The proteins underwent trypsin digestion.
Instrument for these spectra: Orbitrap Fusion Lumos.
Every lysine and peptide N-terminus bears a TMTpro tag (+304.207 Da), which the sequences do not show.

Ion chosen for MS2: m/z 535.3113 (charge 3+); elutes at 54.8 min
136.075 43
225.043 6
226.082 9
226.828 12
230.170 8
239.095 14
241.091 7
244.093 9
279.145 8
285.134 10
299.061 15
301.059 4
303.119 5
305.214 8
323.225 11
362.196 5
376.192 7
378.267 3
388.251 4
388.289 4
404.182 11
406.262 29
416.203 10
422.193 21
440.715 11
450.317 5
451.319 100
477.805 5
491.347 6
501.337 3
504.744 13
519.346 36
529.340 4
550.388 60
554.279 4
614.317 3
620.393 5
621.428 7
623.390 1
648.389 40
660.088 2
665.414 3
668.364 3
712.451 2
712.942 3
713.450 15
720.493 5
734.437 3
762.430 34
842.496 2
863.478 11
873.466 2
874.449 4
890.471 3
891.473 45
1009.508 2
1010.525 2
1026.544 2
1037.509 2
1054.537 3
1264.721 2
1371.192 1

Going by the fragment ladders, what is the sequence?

Charge 3+ and m/z 535.3113 put the neutral mass of the precursor at 1602.912 Da.

From the C-terminus, the y series, with water plus one proton (19.018) as its origin:
y1 451.319: +432.301 = K(+304.21)
y2 550.388: +99.069 = V
y3 713.450: +163.062 = Y
y4 842.496: +129.046 = E
The last y ion falls 761.42 short of MH+, which corresponds to unidentified residues

b series, read from the N-terminus, starting from a proton (1.007):
b1 406.262: +405.255 = T with the terminal +304.21
b2 519.346: +113.084 = L/I
b3 648.389: +129.043 = E
b4 762.430: +114.041 = N
b5 891.473: +129.043 = E
b6 1054.537: +163.064 = Y
Step from the last b ion to MH+ less water: 531.37 = a gap (could be K(+304.21) + V, in either order)

The match is TIENEYVK (calculated mass 1602.911 Da). These steps cannot tell L from I.

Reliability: 0.99
Interpreted peaks: Imm-Y = 136.075, internal-EN-H2O = 226.082, internal-EN = 244.093, tag ion = 305.214, a1 = 378.267, b1 = 406.262, y1 = 451.319, a2 = 491.347, b2-H2O = 501.337, b2 = 519.346, y2 = 550.388, a3 = 620.393, b3 = 648.389, y3 = 713.450, a4 = 734.437, b4 = 762.430, y4 = 842.496, a5 = 863.478, b5-H2O = 873.466, b5-NH3 = 874.449, b5 = 891.473, a6 = 1026.544, b6-NH3 = 1037.509, b6 = 1054.537